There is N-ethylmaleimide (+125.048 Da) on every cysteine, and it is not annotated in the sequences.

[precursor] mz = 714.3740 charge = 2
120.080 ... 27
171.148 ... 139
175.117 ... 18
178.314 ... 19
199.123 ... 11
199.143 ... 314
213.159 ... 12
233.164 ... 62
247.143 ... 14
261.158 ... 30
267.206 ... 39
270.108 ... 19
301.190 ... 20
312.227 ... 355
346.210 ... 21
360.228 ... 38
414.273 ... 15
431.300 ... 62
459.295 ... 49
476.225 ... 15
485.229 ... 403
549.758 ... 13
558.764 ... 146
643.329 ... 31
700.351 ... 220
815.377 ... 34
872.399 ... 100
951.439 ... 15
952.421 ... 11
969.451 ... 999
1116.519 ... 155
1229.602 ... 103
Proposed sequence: VVLFPGDGPGGWAR (almost certain, 99%)
Mods: none | Formula: C67H98N18O17 | Calculated mass: 1426.7357 Da | Measured neutral mass: 1426.733 Da | Residues whose order the peaks leave open: P9-A13
Peak identities:
120.08 imm. F
171.15 a2+
175.12 y1+
199.14 b2+
213.16 internal VL
233.16 internal LF-CO
261.16 internal LF
270.11 internal PGD
312.23 b3+
360.23 internal VLF
431.30 a4+
459.30 b4+
476.23 y10-H2O++
485.23 y10++
549.76 y11-H2O++
558.76 y11++
643.33 y6+
700.35 y7+
815.38 y8+
872.40 y9+
951.44 y10-H2O+
952.42 y10-NH3+
969.45 y10+
1116.52 y11+
1229.60 y12+

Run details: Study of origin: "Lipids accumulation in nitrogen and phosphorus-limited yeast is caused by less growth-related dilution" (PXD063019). Organisms in this study: Yarrowia lipolytica and Rhodotorula toruloides. Experimental condition: strain: IFO0880; material: cells; method: label-free data-dependent acquisition, Orbitrap Fusion Lumos. The protease used was trypsin. Fragmentation was done with HCD.